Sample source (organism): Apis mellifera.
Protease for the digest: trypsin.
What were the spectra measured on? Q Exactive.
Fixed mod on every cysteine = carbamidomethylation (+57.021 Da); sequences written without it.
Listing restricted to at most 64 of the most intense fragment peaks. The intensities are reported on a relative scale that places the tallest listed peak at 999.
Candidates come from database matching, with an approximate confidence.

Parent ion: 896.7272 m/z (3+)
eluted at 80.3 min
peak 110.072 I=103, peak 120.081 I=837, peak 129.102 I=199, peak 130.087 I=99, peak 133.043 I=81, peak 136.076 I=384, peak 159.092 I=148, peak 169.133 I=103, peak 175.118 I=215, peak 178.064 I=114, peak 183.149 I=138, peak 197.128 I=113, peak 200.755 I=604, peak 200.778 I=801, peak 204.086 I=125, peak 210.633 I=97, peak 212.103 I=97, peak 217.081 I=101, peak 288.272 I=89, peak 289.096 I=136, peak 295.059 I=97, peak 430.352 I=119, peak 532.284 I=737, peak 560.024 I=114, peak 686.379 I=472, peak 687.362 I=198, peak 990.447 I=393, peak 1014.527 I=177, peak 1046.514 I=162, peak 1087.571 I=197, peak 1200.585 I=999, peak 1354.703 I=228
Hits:
#1 CQNLMGSYICTCPLGYELDHTR - 60%
Neutral mass: 2687.160 Da
Assigned peaks:
peak 110.072 I=103 <imm. H>, peak 120.081 I=837 <unknown>, peak 129.102 I=199 <unknown>, peak 130.087 I=99 <unknown>, peak 133.043 I=81 <a1>, peak 136.076 I=384 <imm. Y>, peak 159.092 I=148 <unknown>, peak 169.133 I=103 <unknown>, peak 175.118 I=215 <y1>, peak 178.064 I=114 <unknown>, peak 183.149 I=138 <unknown>, peak 197.128 I=113 <unknown>, peak 200.755 I=604 <unknown>, peak 200.778 I=801 <unknown>, peak 204.086 I=125 <unknown>, peak 210.633 I=97 <unknown>, peak 212.103 I=97 <unknown>, peak 217.081 I=101 <unknown>, peak 288.272 I=89 <unknown>, peak 289.096 I=136 <b2>, peak 295.059 I=97 <unknown>, peak 430.352 I=119 <unknown>, peak 532.284 I=737 <unknown>, peak 560.024 I=114 <unknown>, peak 686.379 I=472 <unknown>, peak 687.362 I=198 <unknown>, peak 990.447 I=393 <y8>, peak 1014.527 I=177 <unknown>, peak 1046.514 I=162 <unknown>, peak 1087.571 I=197 <unknown>, peak 1200.585 I=999 <y10>, peak 1354.703 I=228 <unknown>